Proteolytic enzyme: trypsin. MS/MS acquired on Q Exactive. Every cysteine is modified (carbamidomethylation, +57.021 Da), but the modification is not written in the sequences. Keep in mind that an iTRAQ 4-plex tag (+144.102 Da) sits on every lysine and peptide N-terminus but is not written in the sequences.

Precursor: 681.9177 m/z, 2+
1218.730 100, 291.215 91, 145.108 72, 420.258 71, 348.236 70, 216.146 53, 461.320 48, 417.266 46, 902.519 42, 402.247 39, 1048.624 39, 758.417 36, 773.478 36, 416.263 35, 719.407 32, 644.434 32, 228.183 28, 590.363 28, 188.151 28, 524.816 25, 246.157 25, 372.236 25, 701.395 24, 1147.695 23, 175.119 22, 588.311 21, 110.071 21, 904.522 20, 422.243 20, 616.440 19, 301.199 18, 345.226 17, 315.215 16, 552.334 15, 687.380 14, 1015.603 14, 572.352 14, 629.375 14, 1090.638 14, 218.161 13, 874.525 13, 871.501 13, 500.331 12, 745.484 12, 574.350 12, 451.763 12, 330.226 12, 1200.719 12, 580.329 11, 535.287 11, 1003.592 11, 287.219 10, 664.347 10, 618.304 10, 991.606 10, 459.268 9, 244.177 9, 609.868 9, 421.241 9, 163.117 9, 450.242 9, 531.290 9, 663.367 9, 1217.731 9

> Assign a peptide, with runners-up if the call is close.
AVGKEELGK (99%)

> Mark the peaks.
291.22 = y1, 348.24 = y2, 461.32 = y3, 590.36 = y4, 719.41 = y5, 991.61 = y6, 1048.62 = y7, 524.82 = y7++, 1147.70 = y8, 574.35 = y8++, 216.15 = b1, 315.22 = b2, 372.24 = b3, 644.43 = b4, 773.48 = b5, 902.52 = b6, 451.76 = b6++, 1015.60 = b7, 330.23 = y2-H2O, 572.35 = y4-H2O, 701.40 = y5-H2O, 188.15 = a1, 287.22 = a2, 616.44 = a4, 745.48 = a5, 874.53 = a6, 402.25 = internal KE, 459.27 = internal GKE, 531.29 = internal KEE, 588.31 = internal GKEE, 145.11 = cleaved tag

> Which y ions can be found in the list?
y1, y2, y3, y4, y5, y6, y7 and y8.

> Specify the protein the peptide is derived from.
Hypoxia up-regulated protein 1 (Hyou1, Q9JKR6), residues 399 to 407.